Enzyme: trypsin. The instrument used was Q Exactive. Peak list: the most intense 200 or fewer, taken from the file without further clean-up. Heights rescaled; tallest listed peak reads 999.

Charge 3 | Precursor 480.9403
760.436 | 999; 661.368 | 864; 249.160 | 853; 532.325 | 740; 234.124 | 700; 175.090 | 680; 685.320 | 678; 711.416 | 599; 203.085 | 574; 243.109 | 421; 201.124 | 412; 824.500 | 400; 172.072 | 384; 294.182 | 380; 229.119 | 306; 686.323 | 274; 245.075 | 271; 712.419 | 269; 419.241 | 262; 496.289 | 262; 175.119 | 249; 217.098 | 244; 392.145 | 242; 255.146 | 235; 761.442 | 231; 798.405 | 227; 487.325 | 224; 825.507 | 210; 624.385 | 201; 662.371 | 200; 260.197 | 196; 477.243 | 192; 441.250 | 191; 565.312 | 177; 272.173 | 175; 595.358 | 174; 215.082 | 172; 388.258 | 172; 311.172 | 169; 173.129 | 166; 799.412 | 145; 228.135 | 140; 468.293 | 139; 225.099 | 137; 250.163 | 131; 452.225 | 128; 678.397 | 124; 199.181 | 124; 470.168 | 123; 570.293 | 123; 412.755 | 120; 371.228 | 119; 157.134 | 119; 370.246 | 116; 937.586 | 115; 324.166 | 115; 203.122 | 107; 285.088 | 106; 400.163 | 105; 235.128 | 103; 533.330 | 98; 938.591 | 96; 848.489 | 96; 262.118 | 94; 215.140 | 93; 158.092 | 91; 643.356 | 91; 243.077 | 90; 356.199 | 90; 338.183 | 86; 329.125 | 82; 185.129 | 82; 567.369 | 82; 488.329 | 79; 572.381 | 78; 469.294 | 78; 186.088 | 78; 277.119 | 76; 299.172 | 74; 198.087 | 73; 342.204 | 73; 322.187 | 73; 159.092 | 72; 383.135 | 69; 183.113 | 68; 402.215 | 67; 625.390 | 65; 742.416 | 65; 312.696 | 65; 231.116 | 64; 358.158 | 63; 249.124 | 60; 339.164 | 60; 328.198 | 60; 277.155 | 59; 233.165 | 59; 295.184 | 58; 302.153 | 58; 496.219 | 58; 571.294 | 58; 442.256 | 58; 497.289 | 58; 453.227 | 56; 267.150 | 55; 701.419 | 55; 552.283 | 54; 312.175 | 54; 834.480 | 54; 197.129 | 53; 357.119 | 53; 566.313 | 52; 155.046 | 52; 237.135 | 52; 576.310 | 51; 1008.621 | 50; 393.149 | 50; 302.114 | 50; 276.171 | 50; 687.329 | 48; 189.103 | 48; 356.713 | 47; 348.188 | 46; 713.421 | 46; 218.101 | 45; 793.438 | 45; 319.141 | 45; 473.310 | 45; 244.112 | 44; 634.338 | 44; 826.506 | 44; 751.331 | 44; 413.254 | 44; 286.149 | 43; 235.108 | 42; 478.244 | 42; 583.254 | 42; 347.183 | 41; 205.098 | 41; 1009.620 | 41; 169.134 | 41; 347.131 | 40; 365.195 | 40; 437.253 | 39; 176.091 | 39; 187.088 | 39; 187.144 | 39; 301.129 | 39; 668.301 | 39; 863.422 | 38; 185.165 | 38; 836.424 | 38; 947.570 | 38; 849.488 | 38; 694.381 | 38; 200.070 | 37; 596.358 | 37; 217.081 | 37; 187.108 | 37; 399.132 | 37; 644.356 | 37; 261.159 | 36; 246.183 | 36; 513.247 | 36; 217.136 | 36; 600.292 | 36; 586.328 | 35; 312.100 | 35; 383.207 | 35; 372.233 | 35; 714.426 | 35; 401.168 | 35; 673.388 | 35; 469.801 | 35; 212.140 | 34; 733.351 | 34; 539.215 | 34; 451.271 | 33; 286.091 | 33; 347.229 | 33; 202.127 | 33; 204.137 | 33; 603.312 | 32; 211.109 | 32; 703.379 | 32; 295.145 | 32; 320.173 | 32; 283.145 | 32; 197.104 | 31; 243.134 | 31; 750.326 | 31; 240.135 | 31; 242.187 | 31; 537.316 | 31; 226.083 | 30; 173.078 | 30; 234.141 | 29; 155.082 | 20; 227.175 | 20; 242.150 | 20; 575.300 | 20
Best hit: NFGNALISHVQLK (0.99)
Molecular formula: C65H105N19O18; Calculated mass: 1439.7885 Da; Share of listed intensity explained: 19%; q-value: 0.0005; Observed mass: 1439.799 Da; Order not fixed by the main ion series: N1-F2, L12-K13
Identified fragments: 234.12 (a2), 235.13 (a2 isotope), 242.19 (y2-H2O), 260.20 (y2), 262.12 (b2), 301.13 (b3-H2O), 302.11 (b3-NH3), 312.70 (y5++), 319.14 (b3), 370.25 (y3-H2O), 371.23 (y3-NH3), 372.23 (y3-NH3 isotope), 388.26 (y3), 412.76 (y7++), 413.25 (y7++ isotope), 487.33 (y4), 488.33 (y4 isotope), 624.39 (y5), 625.39 (y5 isotope), 711.42 (y6), 712.42 (y6 isotope), 713.42 (y6 2nd isotope), 714.43 (y6 3rd isotope), 824.50 (y7), 825.51 (y7 isotope), 826.51 (y7 2nd isotope), 937.59 (y8), 938.59 (y8 isotope), 1008.62 (y9), 1009.62 (y9 isotope)